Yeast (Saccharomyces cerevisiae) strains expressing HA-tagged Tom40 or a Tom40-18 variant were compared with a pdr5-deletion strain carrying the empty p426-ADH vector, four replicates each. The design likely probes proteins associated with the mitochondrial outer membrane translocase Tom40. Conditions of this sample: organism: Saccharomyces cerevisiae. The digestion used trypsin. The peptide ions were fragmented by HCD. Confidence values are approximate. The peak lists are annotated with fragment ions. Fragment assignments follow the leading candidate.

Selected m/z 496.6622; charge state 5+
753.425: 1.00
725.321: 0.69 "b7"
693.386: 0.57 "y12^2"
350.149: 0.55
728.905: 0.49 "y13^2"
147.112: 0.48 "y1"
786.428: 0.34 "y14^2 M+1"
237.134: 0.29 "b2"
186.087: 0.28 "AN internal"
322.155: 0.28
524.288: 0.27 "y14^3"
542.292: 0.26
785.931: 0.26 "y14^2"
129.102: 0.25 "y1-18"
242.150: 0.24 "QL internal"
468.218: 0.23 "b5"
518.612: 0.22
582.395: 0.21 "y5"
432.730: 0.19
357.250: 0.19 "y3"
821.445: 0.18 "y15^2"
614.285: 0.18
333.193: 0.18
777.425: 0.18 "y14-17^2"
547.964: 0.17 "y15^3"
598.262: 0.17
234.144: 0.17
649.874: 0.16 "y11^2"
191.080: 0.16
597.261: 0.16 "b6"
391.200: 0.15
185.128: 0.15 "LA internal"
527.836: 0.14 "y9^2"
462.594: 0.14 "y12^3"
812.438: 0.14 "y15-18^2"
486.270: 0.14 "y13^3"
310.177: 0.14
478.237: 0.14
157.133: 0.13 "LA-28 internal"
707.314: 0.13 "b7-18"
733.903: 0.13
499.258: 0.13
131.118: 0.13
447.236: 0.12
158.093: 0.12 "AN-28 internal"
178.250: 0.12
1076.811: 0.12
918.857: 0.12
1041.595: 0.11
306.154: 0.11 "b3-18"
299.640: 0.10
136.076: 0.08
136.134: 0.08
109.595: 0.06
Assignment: VHSGSEQLANASEDTKDKPKPLK (prob. 99%)
Chemical formula: C105H175N31O38
Calculated mass: 2478.2714 Da
Cleavages seen: 13 of 22
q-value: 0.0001
Precursor neutral mass: 2478.275 Da